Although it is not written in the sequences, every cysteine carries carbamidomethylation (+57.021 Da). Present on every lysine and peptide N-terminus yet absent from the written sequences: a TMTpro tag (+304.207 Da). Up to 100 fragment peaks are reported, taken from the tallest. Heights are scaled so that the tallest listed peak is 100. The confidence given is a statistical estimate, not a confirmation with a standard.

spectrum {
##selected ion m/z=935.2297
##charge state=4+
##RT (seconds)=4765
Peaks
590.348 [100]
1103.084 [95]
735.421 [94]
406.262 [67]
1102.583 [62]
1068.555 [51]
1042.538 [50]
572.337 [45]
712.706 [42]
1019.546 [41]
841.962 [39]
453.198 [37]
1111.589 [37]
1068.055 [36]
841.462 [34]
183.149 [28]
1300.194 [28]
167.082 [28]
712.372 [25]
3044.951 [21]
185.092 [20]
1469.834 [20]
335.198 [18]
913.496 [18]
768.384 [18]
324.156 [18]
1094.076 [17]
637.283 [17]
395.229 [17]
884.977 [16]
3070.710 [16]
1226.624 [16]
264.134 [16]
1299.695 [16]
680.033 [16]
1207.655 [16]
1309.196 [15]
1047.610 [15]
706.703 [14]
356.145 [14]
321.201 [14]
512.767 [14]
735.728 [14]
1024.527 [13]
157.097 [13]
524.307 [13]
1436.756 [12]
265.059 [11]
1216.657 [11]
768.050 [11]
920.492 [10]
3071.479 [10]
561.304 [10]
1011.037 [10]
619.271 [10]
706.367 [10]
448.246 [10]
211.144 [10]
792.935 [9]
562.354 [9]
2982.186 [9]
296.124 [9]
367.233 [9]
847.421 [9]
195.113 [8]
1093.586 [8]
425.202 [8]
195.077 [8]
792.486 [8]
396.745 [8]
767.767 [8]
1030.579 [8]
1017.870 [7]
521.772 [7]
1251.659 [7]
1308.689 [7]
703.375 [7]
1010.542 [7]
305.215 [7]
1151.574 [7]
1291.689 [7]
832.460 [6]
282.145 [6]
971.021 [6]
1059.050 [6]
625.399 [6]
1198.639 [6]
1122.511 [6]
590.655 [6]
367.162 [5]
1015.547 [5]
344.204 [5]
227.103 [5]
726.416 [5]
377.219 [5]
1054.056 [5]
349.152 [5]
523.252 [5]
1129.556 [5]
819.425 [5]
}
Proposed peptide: TPSPPEEPSPLPSPT(ph)ASPN(deam)HTLAPASPAPVRPR
P(correct): 0.90
Mods: phosphorylation on T15 and deamidation on N19
Formula: C156[13C]7H259N42[15N]2O54P
Calculated mass: 3736.8786 Da
Matched intensity: 58%
Observed mass: 3736.890 Da
Residues the ladder does not order: P2-S3, P4-E6, P8-S9, P10-L11, P12-T15, H20-A23, P24-S26, P27-R33
Peak identities: 264.134 = int. PSP-H2O, 282.145 = int. PSP, 305.215 = whole tag, 324.156 = int. PPE, 356.145 = int. PEE, 395.229 = int. PSPL, 396.745 = y7++, 406.262 = b1, 453.198 = int. PPEE, 524.307 = y10++, 561.304 = y16+++, 562.354 = a3, 572.337 = b3-H2O, 590.348 = b3, 637.283 = int. PSPPEE, 726.416 = y14-H2O++, 735.421 = y14++, 768.050 = y22+++, 768.384 = y22+++ 13C, 792.486 = y7, 792.935 = y15++, 832.460 = y16-H2O++, 841.462 = y16++, 841.962 = y16++ 13C, 884.977 = y17++, 913.496 = b6, 920.492 = y18++, 1010.542 = y20-H3PO4++, 1011.037 = y20-H3PO4++ 13C, 1024.527 = b7-H2O, 1030.579 = y10-NH3, 1042.538 = b7, 1047.610 = y10, 1054.056 = y21-H3PO4++, 1102.583 = y22-H3PO4++, 1103.084 = y22-H3PO4++ 13C, 1151.574 = y22++, 1207.655 = y24-H3PO4++, 1226.624 = b9, 1299.695 = y26-H3PO4++, 1300.194 = y26-H3PO4++ 13C, 1436.756 = b11, 1469.834 = y14

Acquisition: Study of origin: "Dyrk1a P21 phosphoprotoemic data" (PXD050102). The biological material was derived from Mus musculus. Experimental condition: material: whole brain; time: postnatal day 21; extract: phosphopeptide immunoaffinity enrichment. enzyme=trypsin. For these measurements the instrument was Orbitrap Fusion and fragmentation was done by HCD.